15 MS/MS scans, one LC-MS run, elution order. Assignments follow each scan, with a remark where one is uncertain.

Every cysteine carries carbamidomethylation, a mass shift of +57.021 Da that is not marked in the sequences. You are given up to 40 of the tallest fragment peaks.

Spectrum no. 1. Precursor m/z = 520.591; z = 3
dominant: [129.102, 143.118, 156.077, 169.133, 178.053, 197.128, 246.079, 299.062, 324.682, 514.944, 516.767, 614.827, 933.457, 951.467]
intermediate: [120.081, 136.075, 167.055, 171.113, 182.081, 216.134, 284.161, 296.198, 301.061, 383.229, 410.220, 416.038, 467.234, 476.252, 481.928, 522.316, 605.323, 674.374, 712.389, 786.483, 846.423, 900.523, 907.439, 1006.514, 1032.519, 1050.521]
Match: KSPVVSGDT[+79.9663]SPRHL
ID confidence: 35%
Alternative assignments: KSPVVSGDTS[+79.9663]PRHL (prob. 35%); KSPVVS[+79.9663]GDTSPRHL (prob. 15%)
Observed mass: 1558.751 Da
Explained peaks (best match): 216.13 b2; 522.32 y4; 951.47 y9-H3PO4; 1050.52 y10-H3PO4

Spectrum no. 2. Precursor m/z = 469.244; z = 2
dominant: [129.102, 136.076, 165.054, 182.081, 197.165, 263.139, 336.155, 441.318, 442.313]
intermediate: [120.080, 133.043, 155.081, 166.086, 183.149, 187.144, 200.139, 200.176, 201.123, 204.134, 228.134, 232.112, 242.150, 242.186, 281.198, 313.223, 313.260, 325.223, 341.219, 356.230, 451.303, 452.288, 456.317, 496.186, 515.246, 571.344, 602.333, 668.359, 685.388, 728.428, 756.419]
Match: KSIICPGY
ID confidence: 75%
Observed mass: 936.473 Da
Explained peaks: 133.04 immonium C(cam); 136.08 immonium Y; 182.08 y1; 336.16 y3; 496.19 y4; 602.33 b5

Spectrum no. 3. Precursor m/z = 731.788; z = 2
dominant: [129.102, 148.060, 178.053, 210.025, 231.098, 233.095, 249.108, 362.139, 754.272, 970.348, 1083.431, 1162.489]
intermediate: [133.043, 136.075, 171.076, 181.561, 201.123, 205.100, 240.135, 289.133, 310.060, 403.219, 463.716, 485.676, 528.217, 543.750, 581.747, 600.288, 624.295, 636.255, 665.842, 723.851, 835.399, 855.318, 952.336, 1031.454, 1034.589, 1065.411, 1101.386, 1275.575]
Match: SSCCKMTDIMTE
ID confidence: 99%
Elemental formula: C55H95N15O23S4 | Backbone bonds with an ion: 6 of 11 | Observed mass: 1461.561 Da
Explained peaks: 133.04 immonium C(cam); 148.06 y1; 205.10 internal MT-CO; 231.10 y2-H2O; 233.10 internal MT; 249.11 y2; 289.13 internal CK; 362.14 y3-H2O; 485.68 b8^2; 754.27 b6; 855.32 b7; 952.34 b8-H2O; 970.35 b8; 1065.41 b9-H2O; 1083.43 b9

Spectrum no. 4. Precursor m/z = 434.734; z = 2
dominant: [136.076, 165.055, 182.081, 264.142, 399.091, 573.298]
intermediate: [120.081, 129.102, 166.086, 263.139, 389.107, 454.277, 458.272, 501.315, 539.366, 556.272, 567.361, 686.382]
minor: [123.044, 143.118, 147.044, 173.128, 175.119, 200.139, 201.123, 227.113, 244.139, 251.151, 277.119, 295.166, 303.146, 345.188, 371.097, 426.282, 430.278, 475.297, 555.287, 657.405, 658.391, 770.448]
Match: RTSLDLY at M+1
ID confidence: 90%
Alternative assignments: SRTIDIY at M+1 (prob. 5%)
Elemental formula: C38H62N10O13 | Backbone bonds with an ion: 4 of 6 | Observed mass: 867.453 Da (M+1 peak)
Explained peaks (best match): 136.08 immonium Y; 173.13 internal SL-CO; 182.08 y1; 201.12 internal SL; 295.17 y2; 345.19 b3; 430.28 a4; 458.27 b4; 555.29 b5-H2O; 556.27 b5-NH3; 573.30 b5; 658.39 a6; 686.38 b6

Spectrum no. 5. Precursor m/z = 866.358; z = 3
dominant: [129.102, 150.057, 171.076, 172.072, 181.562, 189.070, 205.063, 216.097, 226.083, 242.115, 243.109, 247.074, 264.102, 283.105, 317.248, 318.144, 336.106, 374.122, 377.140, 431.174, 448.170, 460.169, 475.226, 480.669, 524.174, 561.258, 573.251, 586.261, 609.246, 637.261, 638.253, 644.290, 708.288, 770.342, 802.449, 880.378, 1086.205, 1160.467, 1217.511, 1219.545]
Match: GM[+15.9949]MGMLASQQNQSGPSGNNQNQGNM
ID confidence: 45%
Alternative assignments: GMM[+15.9949]GMLASQQNQSGPSGNNQNQGNM (prob. 35%); GMMGM[+15.9949]LASQQNQSGPSGNNQNQGNM (prob. 10%)
Observed mass: 2596.052 Da
Explained peaks (best match): 150.06 y1; 205.06 b2; 242.12 internal SGP; 247.07 y2-NH3; 264.10 y2; 336.11 b3; 431.17 y4-H2O; 460.17 b5-CH4SO; 524.17 b5; 573.25 b6-CH4SO; 637.26 b6; 644.29 b7-CH4SO; 708.29 b7; 1160.47 y11; 1217.51 y12

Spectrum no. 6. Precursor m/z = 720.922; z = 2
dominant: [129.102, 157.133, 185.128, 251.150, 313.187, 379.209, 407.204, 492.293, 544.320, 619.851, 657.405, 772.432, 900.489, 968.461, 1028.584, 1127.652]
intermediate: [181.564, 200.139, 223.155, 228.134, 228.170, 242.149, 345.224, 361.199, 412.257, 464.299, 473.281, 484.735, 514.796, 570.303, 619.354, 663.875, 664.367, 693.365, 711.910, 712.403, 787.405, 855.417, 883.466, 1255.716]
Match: ALQVKQDLAQGRL at M+1
ID confidence: 99%
Elemental formula: C62H110N20O19 | Backbone bonds with an ion: 9 of 12 | Observed mass: 1439.829 Da (M+1 peak)
Explained peaks: 157.13 a2; 185.13 b2; 200.14 internal QV-CO; 228.13 internal QV; 228.17 internal VK; 242.15 internal LQ; 313.19 b3; 345.22 y3; 412.26 b4; 473.28 y4; 514.80 y9^2; 544.32 y5; 619.35 y11-H2O^2; 619.85 y11-NH3^2; 657.41 y6; 711.91 precursor-NH3^2; 772.43 y7; 883.47 y8-NH3; 900.49 y8; 1028.58 y9; 1127.65 y10; 1255.72 y11

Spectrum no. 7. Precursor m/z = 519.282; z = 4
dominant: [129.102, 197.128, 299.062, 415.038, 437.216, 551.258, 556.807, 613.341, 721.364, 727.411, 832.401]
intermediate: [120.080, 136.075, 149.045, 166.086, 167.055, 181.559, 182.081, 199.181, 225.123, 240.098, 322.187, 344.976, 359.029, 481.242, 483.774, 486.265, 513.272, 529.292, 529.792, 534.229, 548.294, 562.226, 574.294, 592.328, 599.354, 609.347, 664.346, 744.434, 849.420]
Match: IIRTNEKEQLQGLNDRF
ID confidence: 99%
Elemental formula: C89H148N28O29 | Backbone bonds with an ion: 9 of 16 | Observed mass: 2073.099 Da
Explained peaks: 120.08 immonium F; 166.09 y1; 199.18 a2; 322.19 y2; 437.22 y3; 483.77 b8-H2O^2; 534.23 y4-NH3; 548.29 b9-NH3^2; 551.26 y4; 556.81 b9^2; 664.35 y5; 721.36 y6; 727.41 b6; 832.40 y7-NH3; 849.42 y7

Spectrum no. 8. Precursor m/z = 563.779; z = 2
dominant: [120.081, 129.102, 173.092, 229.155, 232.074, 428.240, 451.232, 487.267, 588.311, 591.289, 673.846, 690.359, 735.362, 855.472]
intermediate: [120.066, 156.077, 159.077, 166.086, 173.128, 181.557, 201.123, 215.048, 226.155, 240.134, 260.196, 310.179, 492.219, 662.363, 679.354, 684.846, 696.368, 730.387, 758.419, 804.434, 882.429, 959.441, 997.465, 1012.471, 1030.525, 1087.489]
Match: KDFPQMGRF at M+1
ID confidence: 90%
Elemental formula: C51H76N14O13S | Backbone bonds with an ion: 4 of 8 | Observed mass: 1125.543 Da (M+1 peak)
Explained peaks: 120.08 immonium F; 166.09 y1; 735.36 y6; 882.43 y7; 997.47 y8

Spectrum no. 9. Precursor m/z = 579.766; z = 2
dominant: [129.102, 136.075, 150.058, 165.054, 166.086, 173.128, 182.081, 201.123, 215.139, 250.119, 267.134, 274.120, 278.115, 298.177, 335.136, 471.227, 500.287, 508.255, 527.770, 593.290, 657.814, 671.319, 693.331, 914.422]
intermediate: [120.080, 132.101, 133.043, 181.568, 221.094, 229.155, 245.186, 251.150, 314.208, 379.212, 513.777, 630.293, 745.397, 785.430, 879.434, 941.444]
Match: NYGIGAAACVY
ID confidence: 60%
Observed mass: 1157.517 Da
Explained peaks: 133.04 immonium C(cam); 136.08 immonium Y; 182.08 y1; 250.12 a2; 278.12 b2; 335.14 b3; 630.29 b7-NH3

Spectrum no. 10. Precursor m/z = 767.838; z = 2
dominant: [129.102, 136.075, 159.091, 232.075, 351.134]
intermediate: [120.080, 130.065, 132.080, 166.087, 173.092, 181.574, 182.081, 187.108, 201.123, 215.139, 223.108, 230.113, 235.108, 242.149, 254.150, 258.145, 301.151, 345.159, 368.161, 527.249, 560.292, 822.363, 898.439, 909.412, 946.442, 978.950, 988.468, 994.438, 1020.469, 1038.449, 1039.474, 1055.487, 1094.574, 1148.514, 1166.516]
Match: ACIKSFSDEQWY at M+1
ID confidence: 99%
Elemental formula: C69H96N16O22S | Backbone bonds with an ion: 6 of 11 | Observed mass: 1533.661 Da (M+1 peak)
Explained peaks: 120.08 immonium F; 136.08 immonium Y; 159.09 immonium W; 182.08 y1; 232.08 b2; 235.11 internal SF; 345.16 b3; 368.16 y2; 909.41 b8; 1038.45 b9; 1148.51 b10-H2O; 1166.52 b10

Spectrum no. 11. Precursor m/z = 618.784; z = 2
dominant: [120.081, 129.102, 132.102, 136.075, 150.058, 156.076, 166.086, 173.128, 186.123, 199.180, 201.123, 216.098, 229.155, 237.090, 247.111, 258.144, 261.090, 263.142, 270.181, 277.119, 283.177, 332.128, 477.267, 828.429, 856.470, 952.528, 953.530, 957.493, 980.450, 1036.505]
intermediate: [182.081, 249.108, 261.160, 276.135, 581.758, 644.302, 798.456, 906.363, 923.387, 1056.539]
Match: MEALQAGADISM
ID confidence: 90%
Elemental formula: C50H85N13O19S2 | Backbone bonds with an ion: 5 of 11 | Observed mass: 1235.553 Da
Explained peaks: 150.06 y1; 237.09 y2; 261.09 b2; 332.13 b3; 644.30 b6

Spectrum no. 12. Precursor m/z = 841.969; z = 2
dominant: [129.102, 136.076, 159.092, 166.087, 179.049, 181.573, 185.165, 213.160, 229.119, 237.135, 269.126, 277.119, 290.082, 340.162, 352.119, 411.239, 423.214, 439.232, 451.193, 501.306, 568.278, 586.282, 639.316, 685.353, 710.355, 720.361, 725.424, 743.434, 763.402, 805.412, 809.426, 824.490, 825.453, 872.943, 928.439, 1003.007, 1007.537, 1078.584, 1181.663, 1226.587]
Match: VLESKSVVPGGGAVEAAL
ID confidence: 45%
Observed mass: 1681.923 Da
Explained peaks: 185.17 a2; 213.16 b2; 725.42 b7-H2O; 743.43 b7; 824.49 b8-H2O; 1181.66 b13

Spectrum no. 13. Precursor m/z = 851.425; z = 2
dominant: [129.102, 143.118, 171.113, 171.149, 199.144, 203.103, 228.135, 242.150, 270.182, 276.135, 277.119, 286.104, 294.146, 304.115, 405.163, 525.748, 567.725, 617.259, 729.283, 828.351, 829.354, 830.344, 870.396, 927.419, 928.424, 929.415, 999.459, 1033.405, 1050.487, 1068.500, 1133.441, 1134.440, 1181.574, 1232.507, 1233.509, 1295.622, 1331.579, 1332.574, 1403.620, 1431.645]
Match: AGASKPDENPTINLQF
ID confidence: 90%
Elemental formula: C74H116N20O26 | Backbone bonds with an ion: 5 of 15 | Observed mass: 1700.835 Da
Explained peaks: 276.14 y2-H2O; 277.12 y2-NH3; 294.15 y2; 525.75 b11-H2O^2; 870.40 b9; 1050.49 b11-H2O; 1068.50 b11; 1181.57 b12; 1295.62 b13

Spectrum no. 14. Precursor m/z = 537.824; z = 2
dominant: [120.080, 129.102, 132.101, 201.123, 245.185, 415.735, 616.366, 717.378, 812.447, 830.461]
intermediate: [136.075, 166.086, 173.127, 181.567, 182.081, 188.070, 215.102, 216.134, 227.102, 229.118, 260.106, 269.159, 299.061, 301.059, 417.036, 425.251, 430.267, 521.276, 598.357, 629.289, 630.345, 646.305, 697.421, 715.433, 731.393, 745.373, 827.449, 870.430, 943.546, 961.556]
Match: LSKTSVVDLL
ID confidence: 99%
Elemental formula: C48H87N11O16 | Backbone bonds with an ion: 7 of 9 | Observed mass: 1073.633 Da
Explained peaks: 132.10 y1; 173.13 a2; 201.12 b2; 215.10 internal VD; 216.13 internal SK; 229.12 internal DL; 245.19 y2; 415.74 b8^2; 430.27 b4; 598.36 b6-H2O; 616.37 b6; 697.42 b7-H2O; 715.43 b7; 812.45 b8-H2O; 830.46 b8; 943.55 b9; 961.56 y9

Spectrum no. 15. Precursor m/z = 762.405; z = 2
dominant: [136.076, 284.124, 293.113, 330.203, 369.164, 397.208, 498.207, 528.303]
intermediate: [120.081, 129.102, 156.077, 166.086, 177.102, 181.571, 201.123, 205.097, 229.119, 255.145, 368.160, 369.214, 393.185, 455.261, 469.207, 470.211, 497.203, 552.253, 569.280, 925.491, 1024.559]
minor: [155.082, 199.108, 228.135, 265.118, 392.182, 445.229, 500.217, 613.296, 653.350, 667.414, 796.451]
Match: LNGNTVEELVTVVH
ID confidence: 90%
Elemental formula: C66H110N18O23 | Backbone bonds with an ion: 8 of 13 | Observed mass: 1522.795 Da
Explained peaks: 156.08 y1; 228.14 b2; 255.15 y2; 455.26 y4; 667.41 y6; 796.45 y7; 925.49 y8; 1024.56 y9

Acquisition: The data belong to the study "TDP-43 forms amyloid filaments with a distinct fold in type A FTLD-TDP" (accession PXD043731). The sample under study is from Homo sapiens. Sarkosyl-insoluble, pronase-treated TDP-43 filaments dissolved in HFIP, reduced, alkylated, chymotrypsin-digested, STAGE-tip fractionated; nanoLC C18 (HSS T3) on Orbitrap Eclipse, DDA HCD MS2. The peptides come from proteins digested with chymotrypsin. The measurements used Orbitrap Eclipse as the mass spectrometer and HCD for fragmentation.